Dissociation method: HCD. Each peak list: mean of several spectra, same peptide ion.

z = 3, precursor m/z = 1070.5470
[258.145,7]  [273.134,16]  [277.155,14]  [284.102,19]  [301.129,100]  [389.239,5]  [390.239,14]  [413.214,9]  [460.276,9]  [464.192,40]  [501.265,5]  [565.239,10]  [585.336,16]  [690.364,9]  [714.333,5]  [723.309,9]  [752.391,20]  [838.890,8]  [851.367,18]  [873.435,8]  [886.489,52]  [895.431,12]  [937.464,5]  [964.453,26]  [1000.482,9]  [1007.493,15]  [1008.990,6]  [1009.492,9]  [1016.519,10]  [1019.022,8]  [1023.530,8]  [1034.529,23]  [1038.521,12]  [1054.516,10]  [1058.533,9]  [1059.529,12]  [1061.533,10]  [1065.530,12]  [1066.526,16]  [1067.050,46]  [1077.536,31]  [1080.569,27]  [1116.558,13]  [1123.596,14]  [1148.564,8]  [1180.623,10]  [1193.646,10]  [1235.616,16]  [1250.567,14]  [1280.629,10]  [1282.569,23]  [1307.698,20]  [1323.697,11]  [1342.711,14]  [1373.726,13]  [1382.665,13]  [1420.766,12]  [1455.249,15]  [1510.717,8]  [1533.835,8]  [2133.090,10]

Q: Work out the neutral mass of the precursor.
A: Computed: 3208.619 Da. Method: (m/z − 1.00728) × 3.

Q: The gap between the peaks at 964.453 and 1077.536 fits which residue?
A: The interval measures 113.083 and matches leucine or isoleucine (L/I), residue mass 113.084.

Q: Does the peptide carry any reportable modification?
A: No, there is none to report.

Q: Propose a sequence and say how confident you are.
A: {"YHYTSAQILPHDSYLINLGHPVTEALEK": "high, 99%"}

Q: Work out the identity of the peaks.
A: 389.24: y3 | 460.28: y4 | 690.36: y6 | 886.49: y8 | 1023.53: y9 | 1080.57: y10 | 1193.65: y11 | 1307.70: y12 | 1420.77: y13 | 2133.09: y19 | 1067.05: y19++ | 1123.60: y20++ | 1373.73: y25++ | 1455.25: y26++ | 301.13: b2 | 464.19: b3 | 565.24: b4 | 723.31: b6 | 851.37: b7 | 964.45: b8 | 1077.54: b9 | 838.89: b14++ | 895.43: b15++ | 1008.99: b17++ | 1065.53: b18++ | 258.15: y2-H2O | 1058.53: y19-NH3++ | 1059.53: b9-H2O | 1000.48: b17-NH3++ | 273.13: a2 | 277.16: int. YL | 390.24: int. YLI | 1009.49: b17++ isotope